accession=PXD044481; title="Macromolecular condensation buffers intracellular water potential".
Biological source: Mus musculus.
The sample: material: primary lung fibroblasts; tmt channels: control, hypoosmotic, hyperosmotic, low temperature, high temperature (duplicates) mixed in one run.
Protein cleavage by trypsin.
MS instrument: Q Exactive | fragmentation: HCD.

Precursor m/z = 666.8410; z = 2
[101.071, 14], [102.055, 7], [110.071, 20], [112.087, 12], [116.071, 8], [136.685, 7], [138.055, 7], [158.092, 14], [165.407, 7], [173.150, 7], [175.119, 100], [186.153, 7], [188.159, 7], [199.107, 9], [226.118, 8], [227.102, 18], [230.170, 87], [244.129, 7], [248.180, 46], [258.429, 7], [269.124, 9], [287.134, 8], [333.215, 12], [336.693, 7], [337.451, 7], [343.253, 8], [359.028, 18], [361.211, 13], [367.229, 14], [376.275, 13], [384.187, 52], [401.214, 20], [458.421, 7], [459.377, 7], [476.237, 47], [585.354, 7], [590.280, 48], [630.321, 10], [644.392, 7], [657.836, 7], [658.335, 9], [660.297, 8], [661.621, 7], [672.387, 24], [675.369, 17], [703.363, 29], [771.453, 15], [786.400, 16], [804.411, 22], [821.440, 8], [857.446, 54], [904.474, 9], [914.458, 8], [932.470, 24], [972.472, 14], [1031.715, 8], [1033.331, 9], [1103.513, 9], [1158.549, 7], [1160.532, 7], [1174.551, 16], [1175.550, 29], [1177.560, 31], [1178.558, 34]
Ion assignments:
| m/z | ion |
|---|---|
| 175.119 | y1 |
| 401.214 | y3 |
| 630.321 | y5 |
| 857.446 | y7 |
| 972.472 | y8 |
| 361.211 | b1 |
| 476.237 | b2 |
| 590.280 | b3 |
| 703.363 | b4 |
| 804.411 | b5 |
| 932.470 | b6 |
| 158.092 | y1-17 |
| 287.134 | y2-17 |
| 384.187 | y3-17 |
| 786.400 | b5-18 |
| 914.458 | b6-18 |
| 333.215 | a1 |
| 675.369 | a4 |
| 904.474 | a6 |
| 657.836 | parent-18(2+) |
| 199.107 | int. PE-28 |
| 226.118 | int. QP |
| 227.102 | int. PE |
| 101.071 | Imm-Q |
| 102.055 | Imm-E |
| 112.087 | Imm-R-17 |
| 230.170 | intact tag |
| 658.335 | parent-18(2+)+i |
Suggested sequence: [+229.1629]-MDNITQPER
Reliability: 99%
PTMs: a TMT 6/10/11-plex tag on the N-terminus
Intensity explained: 60%
Backbone bonds with an ion: 7 of 8
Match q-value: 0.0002
Protein match: Importin-11 (Ipo11, Q8K2V6)
Residues: 836-844
Protein's organism: Mus musculus
Order taken from the database: P7-E8